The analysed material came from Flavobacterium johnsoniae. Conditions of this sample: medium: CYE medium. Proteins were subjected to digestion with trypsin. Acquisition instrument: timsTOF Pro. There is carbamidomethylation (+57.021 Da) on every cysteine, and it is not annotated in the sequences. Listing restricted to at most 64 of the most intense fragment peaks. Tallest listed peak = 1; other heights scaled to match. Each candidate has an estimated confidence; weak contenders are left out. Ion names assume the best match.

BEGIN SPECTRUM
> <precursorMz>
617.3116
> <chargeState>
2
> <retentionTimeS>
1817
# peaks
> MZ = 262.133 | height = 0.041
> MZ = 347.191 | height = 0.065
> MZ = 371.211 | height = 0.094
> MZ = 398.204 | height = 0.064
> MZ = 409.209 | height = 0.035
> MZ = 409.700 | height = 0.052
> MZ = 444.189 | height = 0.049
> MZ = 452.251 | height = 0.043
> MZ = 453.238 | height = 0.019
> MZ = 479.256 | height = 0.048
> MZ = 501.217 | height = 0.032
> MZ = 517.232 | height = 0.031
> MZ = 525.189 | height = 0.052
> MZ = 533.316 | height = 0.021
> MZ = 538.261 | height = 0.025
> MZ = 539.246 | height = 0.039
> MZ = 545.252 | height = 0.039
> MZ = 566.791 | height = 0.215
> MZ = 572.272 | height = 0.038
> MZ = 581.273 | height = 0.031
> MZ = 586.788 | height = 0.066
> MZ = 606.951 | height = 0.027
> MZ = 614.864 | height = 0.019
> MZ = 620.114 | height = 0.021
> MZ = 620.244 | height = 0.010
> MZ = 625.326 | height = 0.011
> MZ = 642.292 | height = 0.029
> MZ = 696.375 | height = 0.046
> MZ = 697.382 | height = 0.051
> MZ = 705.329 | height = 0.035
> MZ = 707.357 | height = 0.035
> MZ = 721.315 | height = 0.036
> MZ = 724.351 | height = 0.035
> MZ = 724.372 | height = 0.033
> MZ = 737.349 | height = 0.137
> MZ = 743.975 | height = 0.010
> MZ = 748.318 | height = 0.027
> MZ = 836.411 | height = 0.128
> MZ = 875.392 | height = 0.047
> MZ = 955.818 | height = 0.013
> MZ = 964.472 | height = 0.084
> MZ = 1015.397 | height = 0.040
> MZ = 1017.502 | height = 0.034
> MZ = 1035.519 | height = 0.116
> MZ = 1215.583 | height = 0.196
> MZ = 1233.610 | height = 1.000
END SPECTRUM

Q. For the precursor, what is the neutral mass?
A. 1232.609 Da, i.e. (m/z − 1.00728) × 2.

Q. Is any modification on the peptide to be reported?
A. Nope.

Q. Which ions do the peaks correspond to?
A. 409.209 is y3, 538.261 is y4, 737.349 is y6, 836.411 is y7, 964.472 is y8, 1035.519 is y9, 566.791 is y10(2+), 398.204 is b4, 625.326 is b6, 696.375 is b7, 409.700 is y7-H2O(2+), 1017.502 is y9-H2O, 479.256 is b5-H2O, 1233.610 is parent

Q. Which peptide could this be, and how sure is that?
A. TPAQVQAEFDK [confident]

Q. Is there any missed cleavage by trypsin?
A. None were missed.

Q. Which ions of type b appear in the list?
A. b4, b6 and b7.